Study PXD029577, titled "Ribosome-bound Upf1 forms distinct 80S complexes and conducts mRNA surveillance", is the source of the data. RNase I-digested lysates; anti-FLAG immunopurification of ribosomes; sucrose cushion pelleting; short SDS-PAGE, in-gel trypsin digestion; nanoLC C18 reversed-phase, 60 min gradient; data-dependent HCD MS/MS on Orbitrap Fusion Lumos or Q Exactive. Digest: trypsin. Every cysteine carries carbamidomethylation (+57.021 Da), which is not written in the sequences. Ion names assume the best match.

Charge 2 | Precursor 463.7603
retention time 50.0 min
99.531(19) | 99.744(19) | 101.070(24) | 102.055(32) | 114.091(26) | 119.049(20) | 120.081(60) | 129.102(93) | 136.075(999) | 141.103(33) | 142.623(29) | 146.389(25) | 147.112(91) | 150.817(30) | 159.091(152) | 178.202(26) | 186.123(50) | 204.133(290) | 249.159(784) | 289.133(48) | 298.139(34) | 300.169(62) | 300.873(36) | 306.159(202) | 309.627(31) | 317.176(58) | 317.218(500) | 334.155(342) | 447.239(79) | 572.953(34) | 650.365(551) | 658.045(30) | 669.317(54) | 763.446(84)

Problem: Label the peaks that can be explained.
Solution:
| m/z | ion |
|---|---|
| 120.081 | immonium F |
| 129.102 | y1-H2O |
| 136.075 | immonium Y |
| 147.112 | y1 |
| 159.091 | immonium W |
| 186.123 | y2-H2O |
| 204.133 | y2 |
| 249.159 | a2 |
| 300.169 | internal IW |
| 306.159 | internal WF-CO |
| 317.176 | y5-NH3++ |
| 317.218 | y3 |
| 334.155 | internal WF |
| 447.239 | internal IWF |
| 650.365 | y5 |
| 763.446 | y6 |

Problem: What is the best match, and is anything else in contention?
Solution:
#1 YIWFLGK (confidence 0.99)

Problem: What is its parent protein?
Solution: E3 ubiquitin-protein ligase HUL5 (HUL5, P53119), residues 643 to 649.